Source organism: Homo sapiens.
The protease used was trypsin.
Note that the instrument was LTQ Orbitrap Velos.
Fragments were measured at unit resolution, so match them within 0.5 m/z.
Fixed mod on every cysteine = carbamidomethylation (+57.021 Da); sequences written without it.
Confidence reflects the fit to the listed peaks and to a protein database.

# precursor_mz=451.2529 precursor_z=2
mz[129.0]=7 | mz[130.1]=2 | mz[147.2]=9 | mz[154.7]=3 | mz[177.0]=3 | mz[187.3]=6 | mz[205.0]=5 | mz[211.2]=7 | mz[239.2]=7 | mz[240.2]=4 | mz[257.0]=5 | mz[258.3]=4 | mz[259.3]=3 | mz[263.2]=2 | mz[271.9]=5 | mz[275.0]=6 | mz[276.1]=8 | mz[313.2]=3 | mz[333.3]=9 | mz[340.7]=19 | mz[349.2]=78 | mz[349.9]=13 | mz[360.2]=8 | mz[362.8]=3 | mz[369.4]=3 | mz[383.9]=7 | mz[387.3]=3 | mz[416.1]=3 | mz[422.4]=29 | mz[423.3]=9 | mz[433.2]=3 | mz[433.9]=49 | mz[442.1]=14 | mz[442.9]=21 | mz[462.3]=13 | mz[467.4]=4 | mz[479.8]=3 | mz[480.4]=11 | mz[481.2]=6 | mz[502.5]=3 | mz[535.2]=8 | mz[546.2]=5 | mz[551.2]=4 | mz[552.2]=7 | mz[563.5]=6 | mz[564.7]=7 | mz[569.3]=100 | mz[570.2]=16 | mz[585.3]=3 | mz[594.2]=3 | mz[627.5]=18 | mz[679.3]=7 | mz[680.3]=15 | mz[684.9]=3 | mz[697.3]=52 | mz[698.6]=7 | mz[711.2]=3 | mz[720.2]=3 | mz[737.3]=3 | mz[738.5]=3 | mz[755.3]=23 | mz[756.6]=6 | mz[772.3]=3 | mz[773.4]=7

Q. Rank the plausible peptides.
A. GFKFFQK (prob. 0.95)

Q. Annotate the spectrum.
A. 147.2 y1; 422.4 y3; 569.3 y4; 697.3 y5; 349.2 y5++; 205.0 b2; 333.3 b3; 480.4 b4; 627.5 b5; 755.3 b6; 187.3 b2-H2O; 462.3 b4-H2O; 442.1 p-H2O++; 423.3 y3 13C; 570.2 y4 13C

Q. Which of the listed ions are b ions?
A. b2, b3, b4, b5 and b6.

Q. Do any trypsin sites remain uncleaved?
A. 1, namely after K3.

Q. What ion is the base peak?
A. Peak at m/z 569.3, assigned y4: the last 4 residues (FFQK), charge 1+.

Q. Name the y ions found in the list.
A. y1, y3, y4 and y5.